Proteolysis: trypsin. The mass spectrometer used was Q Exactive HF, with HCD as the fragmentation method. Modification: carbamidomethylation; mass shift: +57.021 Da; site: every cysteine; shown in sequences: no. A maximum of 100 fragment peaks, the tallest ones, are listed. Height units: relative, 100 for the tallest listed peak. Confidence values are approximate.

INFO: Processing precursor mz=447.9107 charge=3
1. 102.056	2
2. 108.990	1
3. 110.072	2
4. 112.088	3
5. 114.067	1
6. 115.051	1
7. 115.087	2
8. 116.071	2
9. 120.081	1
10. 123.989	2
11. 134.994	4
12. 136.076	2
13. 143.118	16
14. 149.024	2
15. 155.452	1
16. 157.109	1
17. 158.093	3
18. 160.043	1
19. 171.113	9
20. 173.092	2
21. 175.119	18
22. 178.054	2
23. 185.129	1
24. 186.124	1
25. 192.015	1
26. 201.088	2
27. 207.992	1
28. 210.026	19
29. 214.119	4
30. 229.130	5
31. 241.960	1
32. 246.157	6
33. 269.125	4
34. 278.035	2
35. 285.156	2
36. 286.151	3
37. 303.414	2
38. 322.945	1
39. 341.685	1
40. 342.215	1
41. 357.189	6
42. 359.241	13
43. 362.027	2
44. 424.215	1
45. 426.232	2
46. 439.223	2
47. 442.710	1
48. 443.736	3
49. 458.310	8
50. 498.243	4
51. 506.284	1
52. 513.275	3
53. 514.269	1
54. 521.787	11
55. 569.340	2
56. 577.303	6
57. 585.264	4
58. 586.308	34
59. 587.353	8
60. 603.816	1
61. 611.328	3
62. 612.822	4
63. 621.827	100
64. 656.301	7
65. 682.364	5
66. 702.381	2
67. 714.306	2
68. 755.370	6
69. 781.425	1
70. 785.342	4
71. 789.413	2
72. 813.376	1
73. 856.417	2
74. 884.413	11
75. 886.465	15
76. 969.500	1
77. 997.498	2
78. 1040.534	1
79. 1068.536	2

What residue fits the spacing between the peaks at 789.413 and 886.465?
A difference of 97.052 is observed; it matches proline (P), residue mass 97.053.

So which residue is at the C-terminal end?
R, that is, arginine.

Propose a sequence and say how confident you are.
VAERPSDEVLAR
Reliability: 0.99

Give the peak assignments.
175.119 = y1, 246.157 = y2, 359.241 = y3, 458.310 = y4, 587.353 = y5, 702.381 = y6, 789.413 = y7, 886.465 = y8, 443.736 = y8^2+, 521.787 = y9^2+, 586.308 = y10^2+, 621.827 = y11^2+, 171.113 = b2, 755.370 = b7, 884.413 = b8, 442.710 = b8^2+, 157.109 = y1-18, 158.093 = y1-17, 229.130 = y2-17, 342.215 = y3-17, 569.340 = y5-18, 513.275 = y9-17^2+, 577.303 = y10-18^2+, 612.822 = y11-18^2+, 143.118 = a2, 856.417 = a8, 173.092 = internal AE-28, 185.129 = internal LA, 201.088 = internal AE, 286.151 = internal ER, 357.189 = internal AER, 102.056 = Imm-E, 112.088 = Imm-R-17

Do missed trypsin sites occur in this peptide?
Missed sites: 0.

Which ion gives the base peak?
m/z 621.827 represents y11^2+, namely the last 11 residues (AERPSDEVLAR), charge 2+.

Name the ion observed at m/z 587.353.
You are looking at y5 at m/z 587.353, which corresponds to the last 5 residues (EVLAR), charge 1+.